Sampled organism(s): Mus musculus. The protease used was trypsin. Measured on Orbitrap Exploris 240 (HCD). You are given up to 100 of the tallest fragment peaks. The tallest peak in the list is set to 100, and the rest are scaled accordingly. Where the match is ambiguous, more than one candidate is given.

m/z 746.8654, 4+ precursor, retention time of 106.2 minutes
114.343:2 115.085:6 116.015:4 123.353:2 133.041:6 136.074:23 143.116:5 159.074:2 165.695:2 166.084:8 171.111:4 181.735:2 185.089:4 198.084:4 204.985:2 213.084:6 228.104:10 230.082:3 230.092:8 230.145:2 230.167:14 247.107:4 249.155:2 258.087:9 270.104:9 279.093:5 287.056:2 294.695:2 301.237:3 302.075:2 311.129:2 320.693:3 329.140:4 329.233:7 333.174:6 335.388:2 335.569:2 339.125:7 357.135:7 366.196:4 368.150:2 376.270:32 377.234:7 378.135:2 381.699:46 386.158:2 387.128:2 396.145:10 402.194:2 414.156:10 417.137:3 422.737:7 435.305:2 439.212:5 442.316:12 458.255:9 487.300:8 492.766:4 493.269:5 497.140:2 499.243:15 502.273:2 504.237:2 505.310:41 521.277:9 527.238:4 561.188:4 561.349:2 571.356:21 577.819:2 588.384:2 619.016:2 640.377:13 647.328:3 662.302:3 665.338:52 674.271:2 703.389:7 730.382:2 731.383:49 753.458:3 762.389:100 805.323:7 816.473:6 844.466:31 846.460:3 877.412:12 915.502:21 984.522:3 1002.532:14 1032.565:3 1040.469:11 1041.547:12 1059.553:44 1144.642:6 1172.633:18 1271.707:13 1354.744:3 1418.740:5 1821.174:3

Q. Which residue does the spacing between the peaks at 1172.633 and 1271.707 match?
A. The spacing of 99.074 matches valine (V), whose residue mass is 99.068.

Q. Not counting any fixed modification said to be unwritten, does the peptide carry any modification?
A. Yes. Modification entry: a TMT 6/10/11-plex tag on the N-terminus, carbamidomethylation on C4, oxidation on M11, carbamidomethylation on C21 and a TMT 6/10/11-plex tag on K23.

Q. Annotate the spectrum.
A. 376.27 y1 +K(+229.16), 505.31 y2 +E, 665.34 y3 +C(+57.02), 333.17 y3²⁺, 762.39 y4 +P, 381.70 y4²⁺, 877.41 y5 +D, 439.21 y5²⁺, 1040.47 y6 +Y, 329.23 b1 +(+229.16)-V, 442.32 b2 +L, 571.36 b3 +E, 731.38 b4 +C(+57.02), 844.47 b5 +L, 915.50 b6 +A, 1002.53 b7 +S, 1059.55 b8 +G, 1172.63 b9 +I, 1271.71 b10 +V, 1418.74 b11 +M(+15.99), 487.30 y2-H2O, 647.33 y3-H2O, 984.52 b7-H2O, 1041.55 b8-H2O, 1354.74 b11-CH4SO, 301.24 a1, 703.39 a4, 816.47 a5, 1144.64 a9, 143.12 GI-CO internal, 159.07 AS internal, 171.11 GI internal, 185.09 PD-CO internal, 213.08 PD internal, 230.09 PC(+57.02)-CO internal, 247.11 VM(+15.99) internal, 258.09 PC(+57.02) internal, 270.10 PDG internal, 279.09 YD internal, 357.14 PDGS internal, 387.13 PC(+57.02)E internal, 414.16 PDGSG internal, 417.14 M(+15.99)PDG internal, 527.24 PDGSGI internal, 133.04 imm. C(cam), 136.07 imm. Y, 230.17 whole tag

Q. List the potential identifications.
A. (+229.16)-VLEC(+57.02)LASGIVM(+15.99)PDGSGIYDPC(+57.02)EK(+229.16)
Confidence: 0.99
Close rivals: none found

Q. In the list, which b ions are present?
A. b1, b2, b3, b4, b5, b6, b7, b8, b9, b10 and b11.

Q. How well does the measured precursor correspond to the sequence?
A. The expected m/z is 746.8759, making the error -14.1 ppm.